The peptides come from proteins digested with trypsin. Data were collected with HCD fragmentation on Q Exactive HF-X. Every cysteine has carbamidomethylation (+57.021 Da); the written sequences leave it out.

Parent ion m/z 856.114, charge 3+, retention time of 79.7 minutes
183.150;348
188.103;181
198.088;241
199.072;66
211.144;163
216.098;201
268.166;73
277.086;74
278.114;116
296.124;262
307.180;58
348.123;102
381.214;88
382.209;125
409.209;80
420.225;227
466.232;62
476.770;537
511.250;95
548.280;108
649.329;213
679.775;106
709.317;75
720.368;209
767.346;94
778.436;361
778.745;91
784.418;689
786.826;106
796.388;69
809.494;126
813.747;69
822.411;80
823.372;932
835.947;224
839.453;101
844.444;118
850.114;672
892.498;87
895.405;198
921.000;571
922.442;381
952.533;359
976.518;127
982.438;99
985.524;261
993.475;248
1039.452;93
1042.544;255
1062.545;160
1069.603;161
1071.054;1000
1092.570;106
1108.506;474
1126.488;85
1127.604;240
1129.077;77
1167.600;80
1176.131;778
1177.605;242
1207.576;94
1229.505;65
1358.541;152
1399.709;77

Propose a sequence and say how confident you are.
QSPLGNEGIDYLVLDIPEQGPRR
Assignment confidence: 0.99

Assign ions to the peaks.
183.150: PL-CO internal | 188.103: a2 | 198.088: b2-H2O | 199.072: b2-NH3 | 211.144: PL internal | 216.098: b2 | 268.166: PLG internal | 296.124: b3-NH3 | 307.180: y5++ | 382.209: PLGN internal | 409.209: b4-NH3 | 420.225: y7++ | 466.232: b5-NH3 | 476.770: y8++ | 511.250: PLGNE internal | 709.317: b7-NH3 | 778.436: y13++ | 784.418: y21+++ | 835.947: y14++ | 839.453: y7 | 850.114: precursor-H2O+++ | 892.498: y15++ | 921.000: y16++ | 952.533: y8 | 976.518: y17-H2O++ | 985.524: y17++ | 1042.544: y18++ | 1062.545: y19-NH3++ | 1071.054: y19++ | 1127.604: y20++ | 1167.600: y21-NH3++ | 1176.131: y21++